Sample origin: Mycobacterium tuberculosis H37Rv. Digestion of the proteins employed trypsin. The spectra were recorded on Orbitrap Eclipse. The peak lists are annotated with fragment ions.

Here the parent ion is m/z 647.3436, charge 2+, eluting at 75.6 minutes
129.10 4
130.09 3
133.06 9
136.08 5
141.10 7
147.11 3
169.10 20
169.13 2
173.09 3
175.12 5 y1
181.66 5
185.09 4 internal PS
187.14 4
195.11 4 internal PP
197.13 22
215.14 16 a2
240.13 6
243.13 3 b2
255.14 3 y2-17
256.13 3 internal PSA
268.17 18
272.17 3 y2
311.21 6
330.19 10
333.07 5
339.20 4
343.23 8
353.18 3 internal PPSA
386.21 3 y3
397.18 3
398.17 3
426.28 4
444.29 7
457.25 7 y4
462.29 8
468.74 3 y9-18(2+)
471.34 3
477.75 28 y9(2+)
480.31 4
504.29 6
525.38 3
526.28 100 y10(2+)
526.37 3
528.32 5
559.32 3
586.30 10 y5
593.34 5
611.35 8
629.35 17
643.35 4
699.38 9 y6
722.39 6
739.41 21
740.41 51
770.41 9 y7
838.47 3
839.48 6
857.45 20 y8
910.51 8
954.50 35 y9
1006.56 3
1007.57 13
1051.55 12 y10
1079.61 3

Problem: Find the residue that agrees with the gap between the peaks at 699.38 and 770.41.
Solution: Difference 71.03, in line with alanine (A) (residue mass 71.04).

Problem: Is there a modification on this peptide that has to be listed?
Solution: No, none to report.

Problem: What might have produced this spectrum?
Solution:
* EIPPSAIEANPR (prob. 0.99)
Another precursor seems to contribute: LTAPAVPNGQPVK, charge 2, m/z 646.37; its peaks: y1 147.11, y3 343.23, y5 528.32, y7 739.41, y8 838.47, y10 1006.56